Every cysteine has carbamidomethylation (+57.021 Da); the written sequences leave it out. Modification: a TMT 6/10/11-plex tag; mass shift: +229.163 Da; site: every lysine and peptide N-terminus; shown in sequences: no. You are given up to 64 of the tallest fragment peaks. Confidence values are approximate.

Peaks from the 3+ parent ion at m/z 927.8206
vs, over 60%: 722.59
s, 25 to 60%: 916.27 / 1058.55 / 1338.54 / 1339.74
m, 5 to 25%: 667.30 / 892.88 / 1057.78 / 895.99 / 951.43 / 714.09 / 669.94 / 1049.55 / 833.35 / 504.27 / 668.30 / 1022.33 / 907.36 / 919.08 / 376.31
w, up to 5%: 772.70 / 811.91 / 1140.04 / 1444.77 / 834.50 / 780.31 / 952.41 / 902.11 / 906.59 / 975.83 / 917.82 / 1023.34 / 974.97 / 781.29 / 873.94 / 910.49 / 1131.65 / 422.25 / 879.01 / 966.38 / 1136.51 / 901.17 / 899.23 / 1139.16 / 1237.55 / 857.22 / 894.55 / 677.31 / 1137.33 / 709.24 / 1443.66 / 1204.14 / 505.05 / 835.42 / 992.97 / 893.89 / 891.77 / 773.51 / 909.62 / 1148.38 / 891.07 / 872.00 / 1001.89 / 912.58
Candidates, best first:
- QQFTVSSDDTPPLNAGNIYQK (prob. 99%)
Modifications: only the fixed ones
Chemical formula: C117[13C]8H195N29[15N]2O40
Calculated monoisotopic mass: 2780.4387 Da
Precursor mass error: +0.5 ppm
Share of listed intensity explained: 58%
Organism: Mus musculus
Neutral mass: 2780.440 Da
Order not fixed by the main ion series: Q1-V5, S6-D9, P11-L13, N14-A15
Identified fragments: y1 at 376.31, y2 at 504.27, y3 at 667.30, y4 at 780.31, y5 at 894.55, y6 at 951.43, y8 at 1136.51, y11 at 1443.66, y11++ at 722.59, y16++ at 974.97, b5 at 833.35, b9 at 1237.55, b10 at 1338.54, b10++ at 669.94, b15++ at 916.27, b18++ at 1057.78, y11-NH3++ at 714.09, y3 isotope at 668.30, b5 isotope at 834.50, y6 isotope at 952.41, y8 isotope at 1137.33

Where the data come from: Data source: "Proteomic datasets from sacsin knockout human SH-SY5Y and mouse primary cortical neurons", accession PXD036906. Sampled organism(s): Mus musculus. Digestion enzyme: trypsin. Fragmentation: CID. Fragment masses are of low resolution, good to about 0.5 m/z.